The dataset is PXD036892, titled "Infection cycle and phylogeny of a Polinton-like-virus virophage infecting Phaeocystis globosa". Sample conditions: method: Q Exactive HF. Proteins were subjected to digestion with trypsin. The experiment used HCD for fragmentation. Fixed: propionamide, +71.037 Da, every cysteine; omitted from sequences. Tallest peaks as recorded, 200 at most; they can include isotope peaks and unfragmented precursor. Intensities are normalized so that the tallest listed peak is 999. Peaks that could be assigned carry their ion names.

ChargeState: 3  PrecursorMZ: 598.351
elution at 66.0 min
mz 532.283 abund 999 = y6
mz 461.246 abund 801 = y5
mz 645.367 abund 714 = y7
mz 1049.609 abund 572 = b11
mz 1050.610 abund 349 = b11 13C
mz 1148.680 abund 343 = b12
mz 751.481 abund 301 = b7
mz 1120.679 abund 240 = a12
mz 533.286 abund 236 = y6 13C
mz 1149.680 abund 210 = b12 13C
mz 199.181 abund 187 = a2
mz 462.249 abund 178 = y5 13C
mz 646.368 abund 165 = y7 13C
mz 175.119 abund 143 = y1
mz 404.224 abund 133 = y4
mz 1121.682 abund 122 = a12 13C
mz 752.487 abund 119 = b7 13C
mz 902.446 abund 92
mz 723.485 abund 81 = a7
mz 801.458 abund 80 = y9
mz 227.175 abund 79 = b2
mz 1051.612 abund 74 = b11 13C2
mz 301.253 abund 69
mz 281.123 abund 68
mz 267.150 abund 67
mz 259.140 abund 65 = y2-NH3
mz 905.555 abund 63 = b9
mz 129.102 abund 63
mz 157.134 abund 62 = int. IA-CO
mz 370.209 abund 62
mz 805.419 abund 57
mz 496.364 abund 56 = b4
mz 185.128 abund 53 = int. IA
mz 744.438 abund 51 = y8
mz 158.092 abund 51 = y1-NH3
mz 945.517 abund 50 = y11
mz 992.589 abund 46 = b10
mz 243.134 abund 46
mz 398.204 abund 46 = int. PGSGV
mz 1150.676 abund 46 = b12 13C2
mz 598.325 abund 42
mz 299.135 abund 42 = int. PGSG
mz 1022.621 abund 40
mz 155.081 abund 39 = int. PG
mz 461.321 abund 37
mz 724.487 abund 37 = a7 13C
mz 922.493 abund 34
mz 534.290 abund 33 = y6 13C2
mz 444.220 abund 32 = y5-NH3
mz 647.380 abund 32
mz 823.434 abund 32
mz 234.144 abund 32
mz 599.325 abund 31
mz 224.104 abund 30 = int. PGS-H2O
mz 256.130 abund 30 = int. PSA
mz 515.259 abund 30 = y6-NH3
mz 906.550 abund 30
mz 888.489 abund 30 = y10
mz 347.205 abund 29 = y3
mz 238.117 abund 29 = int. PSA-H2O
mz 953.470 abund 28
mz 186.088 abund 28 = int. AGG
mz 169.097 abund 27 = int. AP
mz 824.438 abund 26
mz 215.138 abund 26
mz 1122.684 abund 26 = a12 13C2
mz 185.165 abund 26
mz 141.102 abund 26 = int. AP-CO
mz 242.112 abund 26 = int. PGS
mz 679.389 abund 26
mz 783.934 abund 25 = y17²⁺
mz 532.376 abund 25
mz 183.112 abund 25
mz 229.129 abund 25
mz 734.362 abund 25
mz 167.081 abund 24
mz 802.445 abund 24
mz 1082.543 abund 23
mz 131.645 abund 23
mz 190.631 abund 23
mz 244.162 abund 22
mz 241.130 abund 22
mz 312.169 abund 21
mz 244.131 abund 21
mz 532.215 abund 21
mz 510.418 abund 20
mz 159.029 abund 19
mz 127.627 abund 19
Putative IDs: {"LILRPSAPGSGVIAGGATR": "firm, 99%"}
Modifications: none; Chemical formula: C78H137N25O23; Bonds covered: 13 of 18; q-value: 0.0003; Source protein: Small ribosomal subunit protein uS5c (rps5, A0A891ZP83); Observed mass: 1792.031 Da